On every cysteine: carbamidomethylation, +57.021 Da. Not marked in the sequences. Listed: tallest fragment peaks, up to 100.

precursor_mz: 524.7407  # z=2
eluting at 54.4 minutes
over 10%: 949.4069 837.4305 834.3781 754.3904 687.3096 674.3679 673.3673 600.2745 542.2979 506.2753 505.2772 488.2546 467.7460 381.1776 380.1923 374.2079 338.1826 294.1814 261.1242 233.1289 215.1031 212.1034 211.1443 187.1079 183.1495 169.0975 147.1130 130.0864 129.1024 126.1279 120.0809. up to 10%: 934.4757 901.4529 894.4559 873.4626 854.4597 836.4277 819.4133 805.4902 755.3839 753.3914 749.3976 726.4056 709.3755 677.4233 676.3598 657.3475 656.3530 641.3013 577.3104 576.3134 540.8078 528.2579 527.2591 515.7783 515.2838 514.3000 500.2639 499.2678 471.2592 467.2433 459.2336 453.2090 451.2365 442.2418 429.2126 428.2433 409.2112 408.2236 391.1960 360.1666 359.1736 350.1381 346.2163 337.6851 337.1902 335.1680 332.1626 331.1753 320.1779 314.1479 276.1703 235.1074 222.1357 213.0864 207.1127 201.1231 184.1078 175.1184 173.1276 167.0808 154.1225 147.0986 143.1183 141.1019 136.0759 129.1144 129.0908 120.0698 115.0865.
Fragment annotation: y1 at 175.1184, y2 at 338.1826, y3 at 453.2090, y4 at 600.2745, y5 at 687.3096, y6 at 834.3781, y7 at 949.4069, b2 at 215.1031, a2 at 187.1079, imm(F) at 120.0809, imm(R) at 129.1144, imm(Y) at 136.0759
Interpretation: VDFSFDYR
Chance of being right: 99%
Mods: none | Molecular formula: C49H65N11O15 | Calculated mass: 1047.4662 Da | Organism: Mus musculus | Observed mass: 1047.467 Da | Termini: one end was not made by the enzyme | Order not shown by the fragments: none

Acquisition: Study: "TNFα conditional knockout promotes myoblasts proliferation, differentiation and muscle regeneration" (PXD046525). Source organism: Mus musculus. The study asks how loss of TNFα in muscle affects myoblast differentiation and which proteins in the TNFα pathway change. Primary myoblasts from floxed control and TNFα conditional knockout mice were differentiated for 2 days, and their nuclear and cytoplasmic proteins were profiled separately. Sample details: material: primary myoblasts; genotype: floxed control (Tnf flox); time: 2 days differentiation; extract: cytoplasmic protein fraction. Proteins were cut into peptides with trypsin. MS2 spectra: HCD, acquired on Orbitrap Exploris 480.